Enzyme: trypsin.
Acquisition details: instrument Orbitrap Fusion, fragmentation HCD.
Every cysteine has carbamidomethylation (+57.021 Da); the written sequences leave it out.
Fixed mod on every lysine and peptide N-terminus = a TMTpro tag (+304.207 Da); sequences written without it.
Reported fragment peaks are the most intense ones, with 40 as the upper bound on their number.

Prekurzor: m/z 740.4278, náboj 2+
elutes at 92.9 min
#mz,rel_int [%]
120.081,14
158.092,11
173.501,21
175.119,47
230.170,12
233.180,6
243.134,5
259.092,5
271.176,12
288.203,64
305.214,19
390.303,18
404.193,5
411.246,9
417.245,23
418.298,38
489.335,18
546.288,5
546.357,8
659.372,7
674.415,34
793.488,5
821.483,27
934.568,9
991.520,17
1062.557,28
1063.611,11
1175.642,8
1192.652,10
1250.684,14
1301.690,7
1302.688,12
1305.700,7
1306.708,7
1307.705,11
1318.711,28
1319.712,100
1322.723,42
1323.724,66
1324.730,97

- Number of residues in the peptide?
  The peptide has 10 residues.

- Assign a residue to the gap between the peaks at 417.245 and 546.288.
  gap=129.043; residue=glutamate (E); residue mass=129.043

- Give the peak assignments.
  y1 +R 175.119 | y2 +L 288.203 | y3 +E 417.245 | y4 +E 546.288 | y5 +L 659.372 | y8 +GQF 991.520 | y9 +A 1062.557 | b1 +L 418.298 | b2 +A 489.335 | b3 +G 546.357 | b4 +Q 674.415 | b5 +F 821.483 | b6 +L 934.568 | b7 +E 1063.611 | b8 +E 1192.652 | y1-NH3 158.092 | y2-NH3 271.176 | a1 390.303 | a5 793.488 | internal LE 243.134 | internal EE 259.092 | internal AGQF 404.193 | imm F 120.081 | whole tag 305.214

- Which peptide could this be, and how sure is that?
  LAGQFLEELR, secure

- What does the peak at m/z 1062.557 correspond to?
  m/z 1062.557, ion y9, the last 9 residues (AGQFLEELR), charge 1+.

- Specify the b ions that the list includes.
  b1, b2, b3, b4, b5, b6, b7 and b8.